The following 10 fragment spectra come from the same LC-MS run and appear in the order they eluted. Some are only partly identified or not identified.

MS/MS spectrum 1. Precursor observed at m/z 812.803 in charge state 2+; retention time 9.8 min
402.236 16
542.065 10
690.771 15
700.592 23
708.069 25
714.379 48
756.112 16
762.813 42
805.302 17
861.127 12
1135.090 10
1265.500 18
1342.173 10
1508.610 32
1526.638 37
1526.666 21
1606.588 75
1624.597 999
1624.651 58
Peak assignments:
402.24: y4
690.77: y13^2+
714.38: y8
1265.50: y12
1624.60: prec
Match: DEDHC[Carbamidomethyl]SS[Phospho]PGGTPASK
Confidence: low
Next best: DEDHC[Carbamidomethyl]S[Phospho]SPGGTPASK - very low

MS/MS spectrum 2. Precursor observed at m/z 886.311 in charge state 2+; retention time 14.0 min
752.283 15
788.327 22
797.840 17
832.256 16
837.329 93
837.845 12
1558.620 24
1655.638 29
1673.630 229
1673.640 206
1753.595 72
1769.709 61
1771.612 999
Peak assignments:
752.28: b6
837.33: prec-98^2+
1558.62: y13-98
1771.61: prec
Match: DRDYSDHPSGGS[Phospho]Y[Phospho]R
Confidence: very low
Next best: DRDY[Phospho]SDHPSGGS[Phospho]YR - very low; DRDYSDHPS[Phospho]GGSY[Phospho]R - very low; DRDY[Phospho]SDHPS[Phospho]GGSYR - very low

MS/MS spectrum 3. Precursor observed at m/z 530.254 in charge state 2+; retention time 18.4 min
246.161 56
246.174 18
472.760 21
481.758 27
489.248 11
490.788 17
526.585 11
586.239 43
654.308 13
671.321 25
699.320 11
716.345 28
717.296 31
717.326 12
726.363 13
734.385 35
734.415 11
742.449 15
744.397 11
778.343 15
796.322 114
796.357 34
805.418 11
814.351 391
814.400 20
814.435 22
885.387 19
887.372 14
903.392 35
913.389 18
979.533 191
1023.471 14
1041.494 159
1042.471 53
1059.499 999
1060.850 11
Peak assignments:
586.24: b4
699.32: b5
717.30: y5
814.35: b6
885.39: b7
903.39: y7
1059.50: prec
Match: RSVY[Phospho]IDAR
Confidence: high
Elemental formula: C42H71N14O16P
Protein: Zinc finger CCCH domain-containing protein 15 (ZC3H15, Q8WU90)
Position in protein: 134-141
Stretches of unproven order: S2-V3

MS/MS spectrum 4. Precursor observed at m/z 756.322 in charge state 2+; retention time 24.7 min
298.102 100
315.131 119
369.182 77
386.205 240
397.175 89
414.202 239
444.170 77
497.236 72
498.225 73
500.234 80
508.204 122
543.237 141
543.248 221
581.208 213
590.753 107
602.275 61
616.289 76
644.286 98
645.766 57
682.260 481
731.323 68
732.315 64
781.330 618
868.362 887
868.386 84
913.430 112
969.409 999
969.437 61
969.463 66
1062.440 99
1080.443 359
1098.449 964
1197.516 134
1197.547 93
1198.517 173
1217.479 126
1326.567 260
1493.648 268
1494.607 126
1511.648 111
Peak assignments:
298.10: b3-17
315.13: b3
386.21: a4
397.18: b4-17
414.20: b4
543.24: b5
581.21: y3
590.75: y9-17^2+
644.29: b6
682.26: y4
731.32: b7
781.33: y5
868.36: y6
913.43: b9-18
969.41: y7
1080.44: y8-18
1098.45: y8
1197.52: y9
1198.52: y9 iso1
1326.57: y10
1511.65: prec
Match: GQEVETSVTYY[Phospho]R
Confidence: low
Next best: GQEVETSVTY[Phospho]YR - low
Protein: Cytochrome b5 type B (CYB5B, O43169)
Position in protein: 17-28

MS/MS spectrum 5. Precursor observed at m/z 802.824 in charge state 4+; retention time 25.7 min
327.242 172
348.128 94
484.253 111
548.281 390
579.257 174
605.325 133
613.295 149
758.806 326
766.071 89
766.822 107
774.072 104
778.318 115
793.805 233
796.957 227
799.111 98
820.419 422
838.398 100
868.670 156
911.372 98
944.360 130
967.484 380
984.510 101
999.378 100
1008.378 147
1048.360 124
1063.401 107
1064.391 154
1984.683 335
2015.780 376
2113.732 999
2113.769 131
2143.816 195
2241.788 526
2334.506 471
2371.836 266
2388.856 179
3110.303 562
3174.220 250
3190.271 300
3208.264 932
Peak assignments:
327.24: b3
484.25: b8^2+
548.28: b9^2+
579.26: y10^2+
605.33: b5
758.81: y13^2+
778.32: prec-98^4+
796.96: y20^3+
820.42: b7
868.67: y22^3+
967.48: b8
1008.38: y18-98^2+
1048.36: y18-18^2+
1984.68: y17
2015.78: y18-98
2113.73: y18
2143.82: y19-98
2241.79: y19
2371.84: y20-17
2388.86: y20
3208.26: prec
Match: KVVDYSQFQES[Phospho]DDADEDY[Phospho]GRDSGPPTK
Confidence: low
Next best: KVVDYSQFQES[Phospho]DDADEDYGRDSGPPT[Phospho]K - very low; KVVDYSQFQES[Phospho]DDADEDYGRDS[Phospho]GPPTK - very low; KVVDYSQFQESDDADEDY[Phospho]GRDSGPPT[Phospho]K - very low
Protein: Nuclear ubiquitous casein and cyclin-dependent kinase substrate 1 (NUCKS1, Q9H1E3)
Position in protein: 9-35

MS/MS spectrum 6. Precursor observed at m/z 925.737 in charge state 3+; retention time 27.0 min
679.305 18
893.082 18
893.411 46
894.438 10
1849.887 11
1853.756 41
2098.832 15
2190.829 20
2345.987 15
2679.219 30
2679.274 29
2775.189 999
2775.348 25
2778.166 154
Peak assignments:
893.08: prec-98^3+
893.41: prec-98^3+ iso1
2190.83: b20
2775.19: prec
Match: LGADES[Phospho]EEEGRRGSLS[Phospho]NAGDPEIVK
Confidence: very low
Next best: LGADESEEEGRRGS[Phospho]LS[Phospho]NAGDPEIVK - very low; LGADES[Phospho]EEEGRRGS[Phospho]LSNAGDPEIVK - very low

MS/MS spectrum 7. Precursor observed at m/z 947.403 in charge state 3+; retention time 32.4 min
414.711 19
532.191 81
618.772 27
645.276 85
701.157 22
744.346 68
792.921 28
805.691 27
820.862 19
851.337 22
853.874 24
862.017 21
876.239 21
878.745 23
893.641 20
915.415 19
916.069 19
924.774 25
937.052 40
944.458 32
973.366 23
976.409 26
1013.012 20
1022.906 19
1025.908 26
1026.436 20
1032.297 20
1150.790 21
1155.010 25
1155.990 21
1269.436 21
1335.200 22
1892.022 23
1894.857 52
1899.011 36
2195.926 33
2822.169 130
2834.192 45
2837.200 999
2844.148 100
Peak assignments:
532.19: y3
645.28: y4
744.35: y5
944.46: y7
973.37: y15^2+
1155.01: b20^2+
2195.93: b19
Match: ERPTPSLNNNC[Carbamidomethyl]TTS[Phospho]EDSLVLY[Phospho]NR
Confidence: very low
Next best: ERPT[Phospho]PSLNNNC[Carbamidomethyl]TTSEDSLVLY[Phospho]NR - very low; ERPTPSLNNNC[Carbamidomethyl]TT[Phospho]SEDSLVLY[Phospho]NR - very low; ERPTPSLNNNC[Carbamidomethyl]T[Phospho]TSEDSLVLY[Phospho]NR - very low

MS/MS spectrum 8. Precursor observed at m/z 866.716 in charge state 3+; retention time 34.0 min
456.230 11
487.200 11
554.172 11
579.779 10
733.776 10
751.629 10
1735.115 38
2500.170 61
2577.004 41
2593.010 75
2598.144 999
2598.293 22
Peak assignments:
456.23: y4
579.78: y10^2+
2598.14: prec
Match: RDS[Phospho]FDDRGPSLNPVLDYDHGSR
Confidence: very low
Next best: RDSFDDRGPS[Phospho]LNPVLDYDHGSR - very low; RDSFDDRGPSLNPVLDY[Phospho]DHGSR - very low

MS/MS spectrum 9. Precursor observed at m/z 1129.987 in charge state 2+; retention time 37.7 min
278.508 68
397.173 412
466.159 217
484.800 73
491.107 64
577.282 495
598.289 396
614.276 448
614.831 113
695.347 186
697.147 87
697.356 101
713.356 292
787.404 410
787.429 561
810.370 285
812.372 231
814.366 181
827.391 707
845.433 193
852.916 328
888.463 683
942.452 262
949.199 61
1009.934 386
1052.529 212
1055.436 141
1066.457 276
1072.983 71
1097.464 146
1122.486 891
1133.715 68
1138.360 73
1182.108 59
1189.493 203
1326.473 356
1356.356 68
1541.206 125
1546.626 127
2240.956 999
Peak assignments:
577.28: y5
614.28: b6
695.35: b7-18
713.36: b7
787.40: y7
810.37: b8-17
827.39: b8
888.46: y8
1546.63: y13
Match: GANLEEVNDEGY[Phospho]TPLMEAAR
Confidence: fairly high
Elemental formula: C91H144N25O38PS
Protein: Ankyrin repeat and KH domain-containing protein 1 (ANKHD1, Q8IWZ3)
Position in protein: 461-480
Stretches of unproven order: G1-E6, D9-Y12, P14-L15, M16-R20

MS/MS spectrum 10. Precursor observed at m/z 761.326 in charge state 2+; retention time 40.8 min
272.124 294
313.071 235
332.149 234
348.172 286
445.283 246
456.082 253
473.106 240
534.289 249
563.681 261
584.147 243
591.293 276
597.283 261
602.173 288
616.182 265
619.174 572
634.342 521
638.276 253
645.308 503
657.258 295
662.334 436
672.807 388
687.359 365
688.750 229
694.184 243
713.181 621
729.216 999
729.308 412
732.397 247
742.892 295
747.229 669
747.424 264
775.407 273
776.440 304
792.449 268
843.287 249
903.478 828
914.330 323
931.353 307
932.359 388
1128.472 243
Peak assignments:
473.11: y3-17
591.29: b5
619.17: y4
645.31: b6-17
662.33: b6
729.22: y5-18
747.23: y5
747.42: a7
775.41: b7
843.29: y6-17
903.48: b8
914.33: y7-17
931.35: y7
Match: LFMAQALQEY[Phospho]NN
Confidence: fairly high
Elemental formula: C64H97N16O23PS
Protein: Eukaryotic translation initiation factor 3 subunit H (EIF3H, O15372)
Position in protein: 341-352
Stretches of unproven order: L1-Q5, E9-N12

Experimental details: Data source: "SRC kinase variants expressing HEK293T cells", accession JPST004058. Organism of origin: Homo sapiens. Sample details: strain: HEK293T; material: cell lysate; extract: TiO2 phosphopeptide enrichment. Proteins were proteolysed with trypsin.